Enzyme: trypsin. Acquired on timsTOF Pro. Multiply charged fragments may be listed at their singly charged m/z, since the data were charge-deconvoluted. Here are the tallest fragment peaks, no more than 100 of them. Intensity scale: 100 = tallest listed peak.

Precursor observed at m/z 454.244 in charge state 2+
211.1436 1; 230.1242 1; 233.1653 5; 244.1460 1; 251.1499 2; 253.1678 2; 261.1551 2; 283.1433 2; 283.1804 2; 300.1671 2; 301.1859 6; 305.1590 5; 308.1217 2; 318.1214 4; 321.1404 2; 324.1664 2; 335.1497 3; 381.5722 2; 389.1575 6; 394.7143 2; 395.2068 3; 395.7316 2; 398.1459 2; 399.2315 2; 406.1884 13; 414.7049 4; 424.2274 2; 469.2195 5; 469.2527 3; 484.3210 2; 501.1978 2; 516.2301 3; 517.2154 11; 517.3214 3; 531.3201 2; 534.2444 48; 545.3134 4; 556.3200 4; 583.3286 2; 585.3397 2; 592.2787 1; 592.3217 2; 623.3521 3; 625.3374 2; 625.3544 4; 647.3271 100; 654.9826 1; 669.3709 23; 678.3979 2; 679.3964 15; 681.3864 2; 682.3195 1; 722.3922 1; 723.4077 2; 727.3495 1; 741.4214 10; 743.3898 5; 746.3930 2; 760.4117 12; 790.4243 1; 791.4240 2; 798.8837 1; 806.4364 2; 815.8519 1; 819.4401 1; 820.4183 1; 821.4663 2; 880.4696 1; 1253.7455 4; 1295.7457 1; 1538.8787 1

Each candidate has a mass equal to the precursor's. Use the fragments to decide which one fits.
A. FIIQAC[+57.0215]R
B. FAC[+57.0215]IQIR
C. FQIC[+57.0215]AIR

Selected: A, FIIQAC[+57.0215]R. Matches (b and y ions) = 7 for A, 1 for B and 1 for C.

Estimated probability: 99%
Peak labels: 233.1653 is a2 | 261.1551 is b2 | 318.1214 is y2-NH3 | 324.1664 is y5++ | 335.1497 is y2 | 389.1575 is y3-NH3 | 406.1884 is y3 | 516.2301 is y4-H2O | 517.2154 is y4-NH3 | 534.2444 is y4 | 556.3200 is b5-NH3 | 647.3271 is y5 | 743.3898 is y6-NH3 | 760.4117 is y6